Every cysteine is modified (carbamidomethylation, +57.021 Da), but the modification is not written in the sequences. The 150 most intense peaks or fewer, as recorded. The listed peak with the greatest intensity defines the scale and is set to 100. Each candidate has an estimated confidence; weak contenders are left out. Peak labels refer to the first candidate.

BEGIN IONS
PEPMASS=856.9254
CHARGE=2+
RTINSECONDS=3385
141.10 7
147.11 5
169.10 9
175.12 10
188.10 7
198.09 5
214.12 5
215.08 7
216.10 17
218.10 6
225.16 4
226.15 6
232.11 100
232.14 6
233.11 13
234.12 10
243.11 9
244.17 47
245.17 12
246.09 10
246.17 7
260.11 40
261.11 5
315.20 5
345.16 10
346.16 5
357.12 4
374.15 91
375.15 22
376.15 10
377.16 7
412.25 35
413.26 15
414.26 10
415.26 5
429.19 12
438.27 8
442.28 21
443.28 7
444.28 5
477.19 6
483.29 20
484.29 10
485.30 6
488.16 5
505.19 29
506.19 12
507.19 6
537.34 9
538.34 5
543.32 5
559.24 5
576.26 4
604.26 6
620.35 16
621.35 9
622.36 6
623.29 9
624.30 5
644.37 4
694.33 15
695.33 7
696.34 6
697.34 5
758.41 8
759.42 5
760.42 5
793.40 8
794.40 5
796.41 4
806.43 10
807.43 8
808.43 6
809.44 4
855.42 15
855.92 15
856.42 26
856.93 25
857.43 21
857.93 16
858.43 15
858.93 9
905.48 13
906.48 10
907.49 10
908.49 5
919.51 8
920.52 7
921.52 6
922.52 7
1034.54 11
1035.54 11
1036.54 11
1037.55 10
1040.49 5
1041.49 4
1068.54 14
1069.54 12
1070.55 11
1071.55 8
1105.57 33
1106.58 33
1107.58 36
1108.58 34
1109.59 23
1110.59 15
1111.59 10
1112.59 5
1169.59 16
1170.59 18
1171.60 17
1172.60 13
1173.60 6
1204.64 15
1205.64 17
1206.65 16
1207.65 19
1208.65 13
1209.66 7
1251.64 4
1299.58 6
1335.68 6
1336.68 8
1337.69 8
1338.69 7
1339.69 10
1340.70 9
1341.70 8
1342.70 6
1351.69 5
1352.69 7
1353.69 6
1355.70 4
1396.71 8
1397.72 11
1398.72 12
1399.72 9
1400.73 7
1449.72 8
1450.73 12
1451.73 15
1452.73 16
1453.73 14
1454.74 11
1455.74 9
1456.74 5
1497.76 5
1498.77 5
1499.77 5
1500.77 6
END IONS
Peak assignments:
  175.12 y1
  188.10 a2
  198.09 b2-H2O
  216.10 b2
  232.14 y2
  442.28 y4
  443.28 y4 13C
  543.32 y5
  644.37 y6
  758.41 y7
  759.42 y7 13C
  760.42 y7 13C2
  856.93 precursor++
  857.43 precursor++ 13C
  857.93 precursor++ 13C2
  858.43 precursor++ 13C3
  905.48 y8
  906.48 y8 13C
  907.49 y8 13C2
  908.49 y8 13C3
  1068.54 y9
  1069.54 y9 13C
  1070.55 y9 13C2
  1071.55 y9 13C3
  1169.59 y10
  1170.59 y10 13C
  1171.60 y10 13C2
  1172.60 y10 13C3
  1339.69 y12
  1340.70 y12 13C
  1341.70 y12 13C2
  1342.70 y12 13C3
  1396.71 y13
  1397.72 y13 13C
  1398.72 y13 13C2
  1399.72 y13 13C3
  1497.76 y14
  1498.77 y14 13C
  1499.77 y14 13C2
  1500.77 y14 13C3
Suggested sequence: NTTGGLTYFNTTPLGR, probability 90%
Molecular formula: C75H117N21O25 | Cleavages seen: 12 of 15 | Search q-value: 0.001 | From protein: Argininosuccinate synthase (argG, Q8X9M0) | Organism: Escherichia coli | Neutral mass: 1711.836 Da | Residues the ladder does not order: N1-T2, G5-L6, P13-L14

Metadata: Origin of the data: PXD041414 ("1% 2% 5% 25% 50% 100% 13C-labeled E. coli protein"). Species: Escherichia coli. Sample details: material: cells; medium: M9 minimal medium with glucose; extract: TCA-acetone protein extract, FASP tryptic digest; treatment: 13C-glucose labelling; dose: 5% 13C atom abundance. Protein digestion was performed with trypsin. The measurements used Orbitrap Fusion as the mass spectrometer and HCD for fragmentation.